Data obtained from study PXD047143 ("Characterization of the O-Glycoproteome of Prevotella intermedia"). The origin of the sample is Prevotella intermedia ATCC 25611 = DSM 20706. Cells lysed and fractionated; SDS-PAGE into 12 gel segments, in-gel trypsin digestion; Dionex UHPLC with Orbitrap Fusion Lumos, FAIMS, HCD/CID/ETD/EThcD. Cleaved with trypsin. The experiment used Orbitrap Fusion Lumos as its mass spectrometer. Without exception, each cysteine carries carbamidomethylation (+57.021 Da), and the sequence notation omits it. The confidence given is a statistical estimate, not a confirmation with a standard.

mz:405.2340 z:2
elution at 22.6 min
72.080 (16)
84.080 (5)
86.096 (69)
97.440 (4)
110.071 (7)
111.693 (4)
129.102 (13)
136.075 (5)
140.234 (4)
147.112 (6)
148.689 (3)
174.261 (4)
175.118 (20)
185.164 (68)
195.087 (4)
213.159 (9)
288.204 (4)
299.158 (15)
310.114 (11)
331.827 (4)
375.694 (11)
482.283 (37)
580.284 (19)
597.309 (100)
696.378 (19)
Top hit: LVDGHLR
Reliability: 50%
Other candidates: IVDGHLR (confidence 50%)
The sequence fits with Ile and with Leu.
Observed mass: 808.453 Da
Assigned peaks (first sequence):
Imm-V: 72.08
Imm-L/I: 86.10
Imm-H: 110.07
y(1): 175.12
a(2): 185.16
GH internal: 195.09
b(2): 213.16
y(2): 288.20
y(5)++: 299.16
DGH internal: 310.11
y(4): 482.28
y(5)-NH3: 580.28
y(5): 597.31
y(6): 696.38